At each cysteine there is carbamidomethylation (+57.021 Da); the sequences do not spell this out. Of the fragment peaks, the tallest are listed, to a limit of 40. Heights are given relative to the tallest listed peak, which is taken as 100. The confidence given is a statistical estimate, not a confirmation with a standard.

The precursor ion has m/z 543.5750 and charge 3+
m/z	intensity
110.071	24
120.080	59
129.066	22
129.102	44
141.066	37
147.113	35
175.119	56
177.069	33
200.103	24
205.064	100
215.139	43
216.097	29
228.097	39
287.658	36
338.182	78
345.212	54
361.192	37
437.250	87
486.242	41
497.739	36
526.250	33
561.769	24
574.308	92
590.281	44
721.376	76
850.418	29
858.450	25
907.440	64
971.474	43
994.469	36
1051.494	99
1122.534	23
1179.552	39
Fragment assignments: {"175.12": "y1 +R", "338.18": "y2 +Y", "437.25": "y3 +V", "574.31": "y4 +H", "287.66": "y4++", "721.38": "y5 +F", "361.19": "y5++", "850.42": "y6 +E", "907.44": "y7 +G", "994.47": "y8 +S", "497.74": "y8++", "1051.49": "y9 +G", "526.25": "y9++", "1122.53": "y10 +A", "561.77": "y10++", "1179.55": "y11 +G", "590.28": "y11++", "205.06": "b2 +M[Oxidation]G", "141.07": "b2-CH4SO", "228.10": "b3-CH4SO", "177.07": "a2", "129.07": "int AG", "200.10": "int AGA", "216.10": "int SAG", "110.07": "immonium H", "120.08": "immonium F"}
Match: M[Oxidation]GSSAGAGSGEFHVYR
Match probability: 0.99
Share of listed intensity explained: 82%
Protein's organism: Homo sapiens
Neutral mass: 1627.703 Da
Residues whose order the peaks leave open: M1-G2, S3-A5

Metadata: Organism(s): Homo sapiens. Conditions of this sample: clinical group: histologically normal; time: adult; material: B cells; extract: basic reversed-phase peptide fractionation; method: basic reversed-phase fractionation, LTQ Orbitrap Elite; fraction: 03. Fragmentation | HCD.